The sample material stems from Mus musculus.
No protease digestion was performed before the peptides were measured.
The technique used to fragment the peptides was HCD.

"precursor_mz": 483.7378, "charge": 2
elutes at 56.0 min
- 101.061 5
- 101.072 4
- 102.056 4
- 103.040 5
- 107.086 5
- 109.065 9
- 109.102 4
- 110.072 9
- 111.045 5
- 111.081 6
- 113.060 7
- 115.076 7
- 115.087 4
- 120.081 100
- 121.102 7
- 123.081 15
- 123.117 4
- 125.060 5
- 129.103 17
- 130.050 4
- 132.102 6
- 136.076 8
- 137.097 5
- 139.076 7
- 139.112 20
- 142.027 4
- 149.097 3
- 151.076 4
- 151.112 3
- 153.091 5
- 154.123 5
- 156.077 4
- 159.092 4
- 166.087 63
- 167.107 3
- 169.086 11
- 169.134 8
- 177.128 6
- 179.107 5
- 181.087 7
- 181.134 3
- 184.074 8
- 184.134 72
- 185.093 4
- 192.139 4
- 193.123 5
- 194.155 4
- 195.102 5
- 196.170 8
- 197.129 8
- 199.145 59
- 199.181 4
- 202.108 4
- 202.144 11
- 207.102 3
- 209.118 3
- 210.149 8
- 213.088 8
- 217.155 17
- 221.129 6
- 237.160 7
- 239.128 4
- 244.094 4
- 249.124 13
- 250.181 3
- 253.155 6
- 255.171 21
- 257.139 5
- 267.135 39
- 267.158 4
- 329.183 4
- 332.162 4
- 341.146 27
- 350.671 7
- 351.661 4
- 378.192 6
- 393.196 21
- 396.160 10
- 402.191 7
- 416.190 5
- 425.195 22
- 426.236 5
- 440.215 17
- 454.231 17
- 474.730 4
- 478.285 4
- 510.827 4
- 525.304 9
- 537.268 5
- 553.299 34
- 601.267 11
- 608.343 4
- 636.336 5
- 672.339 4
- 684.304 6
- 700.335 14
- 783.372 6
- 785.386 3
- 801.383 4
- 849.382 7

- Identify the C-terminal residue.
  Phenylalanine, written F.

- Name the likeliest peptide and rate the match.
  VPDQLM(ox)TF (99%)

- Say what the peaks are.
  y1 (166.09), y2 (267.14), b2 (197.13), b4 (440.22), b5 (553.30), b6 (700.34), b7 (801.38), y2-H2O (249.12), y3-H2O (396.16), y7-H2O (849.38), b6-CH4SO (636.34), b7-H2O (783.37), a2 (169.13), a5 (525.30), a6 (672.34), p-H2O²⁺ (474.73), internal-PDQ (341.15), internal-PDQL (454.23), internal-PDQLM(ox) (601.27), imm(Q) (101.07), imm(F) (120.08)

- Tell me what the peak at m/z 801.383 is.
  m/z 801.383 = b7; the first 7 residues (VPDQLMT), charge 1+.

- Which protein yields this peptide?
  Macrophage migration inhibitory factor (Mif, P34884), residues 43 to 50.

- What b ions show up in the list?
  b2, b4, b5, b6 and b7.

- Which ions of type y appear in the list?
  y1 and y2.